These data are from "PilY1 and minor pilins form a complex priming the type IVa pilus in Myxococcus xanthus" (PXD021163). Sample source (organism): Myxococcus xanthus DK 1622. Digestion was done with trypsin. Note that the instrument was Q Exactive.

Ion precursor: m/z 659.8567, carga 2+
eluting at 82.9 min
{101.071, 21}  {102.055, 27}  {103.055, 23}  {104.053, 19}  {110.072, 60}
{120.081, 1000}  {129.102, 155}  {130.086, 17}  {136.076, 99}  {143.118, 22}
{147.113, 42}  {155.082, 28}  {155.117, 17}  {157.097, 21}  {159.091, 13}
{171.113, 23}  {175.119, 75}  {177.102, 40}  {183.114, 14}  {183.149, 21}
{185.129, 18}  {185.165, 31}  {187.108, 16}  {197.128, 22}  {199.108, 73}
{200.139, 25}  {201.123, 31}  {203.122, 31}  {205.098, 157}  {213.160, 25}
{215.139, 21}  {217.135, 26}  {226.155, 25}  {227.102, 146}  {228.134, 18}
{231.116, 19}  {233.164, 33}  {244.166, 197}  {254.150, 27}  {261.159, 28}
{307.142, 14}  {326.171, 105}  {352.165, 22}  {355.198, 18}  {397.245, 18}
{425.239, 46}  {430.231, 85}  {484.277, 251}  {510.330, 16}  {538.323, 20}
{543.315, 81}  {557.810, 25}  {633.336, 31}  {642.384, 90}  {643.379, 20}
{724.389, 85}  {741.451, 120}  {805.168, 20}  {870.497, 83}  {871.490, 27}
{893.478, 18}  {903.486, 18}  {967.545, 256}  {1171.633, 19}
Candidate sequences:
* FGFPEVVLGEPK	99%
PTMs: none; Formula: C64H95N13O17; Calculated mass: 1317.6969 Da; Error: +1.5 ppm; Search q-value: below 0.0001; Source protein: Circadian phase modifier CpmA-like protein (MXAN_6690, Q1CXR6); Species: Myxococcus xanthus; Precursor neutral mass: 1317.699 Da; Residues the ladder does not order: G9-E10
Peak identities: y1 (147.113), y2 (244.166), y4 (430.231), y5 (543.315), y6 (642.384), y7 (741.451), y8 (870.497), y9 (967.545), y9^2 (484.277), y10^2 (557.810), y11 (1171.633), b2 (205.098), b3 (352.165), y1-H2O (129.102), y1-NH3 (130.086), y2-H2O (226.155), y3-H2O (355.198), a2 (177.102), internal-LG-CO (143.118), internal-LG (171.113), internal-VL-CO (185.165), internal-PE-CO (199.108), internal-VL (213.160), internal-PE (227.102), internal-PEV (326.171), internal-PEVV (425.239), internal-PEVVL (538.323), imm. E (102.055), imm. F (120.081)